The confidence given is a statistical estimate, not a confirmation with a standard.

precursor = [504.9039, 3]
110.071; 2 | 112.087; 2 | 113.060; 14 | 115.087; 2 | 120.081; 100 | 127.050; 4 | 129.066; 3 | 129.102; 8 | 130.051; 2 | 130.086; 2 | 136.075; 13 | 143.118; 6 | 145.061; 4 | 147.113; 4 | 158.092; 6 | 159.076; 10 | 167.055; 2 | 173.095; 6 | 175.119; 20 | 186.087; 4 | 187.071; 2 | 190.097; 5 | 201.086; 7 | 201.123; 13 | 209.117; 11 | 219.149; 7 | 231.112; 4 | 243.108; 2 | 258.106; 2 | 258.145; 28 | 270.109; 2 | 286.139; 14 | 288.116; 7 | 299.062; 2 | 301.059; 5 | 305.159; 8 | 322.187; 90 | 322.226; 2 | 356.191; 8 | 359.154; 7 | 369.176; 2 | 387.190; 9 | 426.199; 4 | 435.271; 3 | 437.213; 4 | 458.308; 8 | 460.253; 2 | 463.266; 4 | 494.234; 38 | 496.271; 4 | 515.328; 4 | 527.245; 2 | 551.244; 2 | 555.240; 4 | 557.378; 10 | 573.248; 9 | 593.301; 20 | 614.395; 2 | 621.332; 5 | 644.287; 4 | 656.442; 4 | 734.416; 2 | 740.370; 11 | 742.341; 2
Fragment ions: 175.119: y1 +R, 322.187: y2 +F, 437.213: y3 +D, 494.234: y4 +G, 593.301: y5 +V, 740.370: y6 +F, 286.139: b2 +[Carbamidomethyl]-DL, 387.190: b3 +T, 573.248: b5 +GE, 644.287: b6 +A, 158.092: y1-NH3, 305.159: y2-NH3, 369.176: b3-H2O, 426.199: b4-H2O, 555.240: b5-H2O, 145.061: a1, 258.145: a2, 159.076: internal TG, 187.071: internal GE, 201.086: internal EA, 258.106: internal GEA, 270.109: internal TGE-H2O, 288.116: internal TGE, 359.154: internal TGEA, 112.087: Imm-R-NH3, 120.081: Imm-F
Call: [Carbamidomethyl]-DLTGEAEFVGDFR [weak, 50%] or D[Carbamidomethyl]LTGEAEFVGDFR [very weak, 25%]
Positional isomers that this scan does not fully resolve.

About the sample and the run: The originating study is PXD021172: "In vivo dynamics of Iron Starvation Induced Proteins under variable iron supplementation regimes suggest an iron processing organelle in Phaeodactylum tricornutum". The sample was prepared from Phaeodactylum tricornutum. The sample: material: cells. Enzyme used for proteolysis: trypsin. Spectra from Q Exactive Plus.